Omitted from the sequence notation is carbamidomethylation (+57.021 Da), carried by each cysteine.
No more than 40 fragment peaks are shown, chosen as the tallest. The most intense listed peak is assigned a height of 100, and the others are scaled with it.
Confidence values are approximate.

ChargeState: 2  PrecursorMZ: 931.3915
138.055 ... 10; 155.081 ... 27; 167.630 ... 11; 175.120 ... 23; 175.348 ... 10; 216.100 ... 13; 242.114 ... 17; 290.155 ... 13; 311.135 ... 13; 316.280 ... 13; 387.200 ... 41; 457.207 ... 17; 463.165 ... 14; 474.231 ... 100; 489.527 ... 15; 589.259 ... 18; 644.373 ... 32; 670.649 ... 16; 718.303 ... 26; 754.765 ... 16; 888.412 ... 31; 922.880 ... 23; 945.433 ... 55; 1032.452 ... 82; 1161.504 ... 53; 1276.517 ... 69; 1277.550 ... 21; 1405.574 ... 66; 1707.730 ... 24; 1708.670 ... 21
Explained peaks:
y1: 175.120
y3: 387.200
y4: 474.231
y5: 589.259
y6: 718.303
y8: 888.412
y9: 945.433
y10: 1032.452
y11: 1161.504
y12: 1276.517
y13: 1405.574
b2: 155.081
b3: 242.114
b5: 457.207
b4-H2O: 311.135
precursor-NH3²⁺: 922.880
int SQ: 216.100
First choice: GPSSQEDESGGLEDSPDR, almost certain
Theoretical neutral mass: 1860.7610 Da
Error: +4.0 ppm
Cleavages seen: 13 of 17
Protein: Band 4.1-like protein 1 (Epb41l1, Q9Z2H5)
Position in protein: 663-680
Organism: Mus musculus
Precursor neutral mass: 1860.768 Da

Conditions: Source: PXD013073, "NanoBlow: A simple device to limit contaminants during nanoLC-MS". Source organism: Mus musculus. Sample details: material: brain tryptic digest; dose: 100 ng peptide injected. Digestion was done with trypsin. Instrument = Q Exactive; fragmentation = HCD.